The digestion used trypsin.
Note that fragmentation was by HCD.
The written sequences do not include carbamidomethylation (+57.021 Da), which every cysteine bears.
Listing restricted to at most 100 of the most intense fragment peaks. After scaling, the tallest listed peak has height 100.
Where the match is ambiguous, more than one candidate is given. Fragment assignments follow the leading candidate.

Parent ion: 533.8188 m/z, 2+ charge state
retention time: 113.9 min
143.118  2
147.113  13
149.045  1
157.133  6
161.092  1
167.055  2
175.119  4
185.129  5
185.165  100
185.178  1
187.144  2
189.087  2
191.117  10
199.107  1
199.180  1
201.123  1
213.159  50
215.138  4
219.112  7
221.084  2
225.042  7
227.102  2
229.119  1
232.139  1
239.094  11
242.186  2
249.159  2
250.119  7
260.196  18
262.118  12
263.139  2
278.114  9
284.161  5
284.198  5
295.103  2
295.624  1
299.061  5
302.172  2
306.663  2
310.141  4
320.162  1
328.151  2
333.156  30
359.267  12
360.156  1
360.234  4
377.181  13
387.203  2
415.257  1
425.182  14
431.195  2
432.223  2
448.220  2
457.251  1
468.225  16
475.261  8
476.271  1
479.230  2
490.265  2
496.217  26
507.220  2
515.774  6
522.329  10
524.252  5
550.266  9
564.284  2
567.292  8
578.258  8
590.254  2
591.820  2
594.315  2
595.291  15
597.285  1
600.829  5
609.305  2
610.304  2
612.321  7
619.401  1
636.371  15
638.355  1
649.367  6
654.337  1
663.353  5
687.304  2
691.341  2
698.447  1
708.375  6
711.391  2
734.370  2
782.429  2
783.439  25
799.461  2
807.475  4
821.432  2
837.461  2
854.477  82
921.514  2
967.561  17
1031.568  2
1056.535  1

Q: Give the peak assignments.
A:
- 147.11: y(1)
- 260.20: y(2)
- 359.27: y(3)
- 522.33: y(4)
- 636.37: y(5)
- 783.44: y(6)
- 854.48: y(7)
- 967.56: y(8)
- 213.16: b(2)
- 284.20: b(3)
- 708.38: b(6)
- 242.19: y(2)-18
- 691.34: b(6)-17
- 185.17: a(2)
- 157.13: LA-28 internal
- 185.13: LA internal
- 191.12: AF-28 internal
- 219.11: AF internal
- 250.12: NY-28 internal
- 262.12: FN internal
- 263.14: YV internal
- 278.11: NY internal
- 333.16: AFN internal
- 377.18: NYV internal
- 425.18: FNY internal
- 490.27: NYVL internal
- 496.22: AFNY internal
- 524.25: FNYV internal

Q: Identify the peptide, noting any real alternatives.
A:
#1 VLAFNYVLK 0.99

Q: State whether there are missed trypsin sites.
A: There are none.

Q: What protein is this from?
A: Peptidyl-prolyl cis-trans isomerase (AZI86_08295, A0A150WRL8, Bdellovibrio bacteriovorus), residues 4 to 12 (shared; other genes: 3).

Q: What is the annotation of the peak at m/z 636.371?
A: It is y(5) at m/z 636.371: the last 5 residues (NYVLK), charge 1+.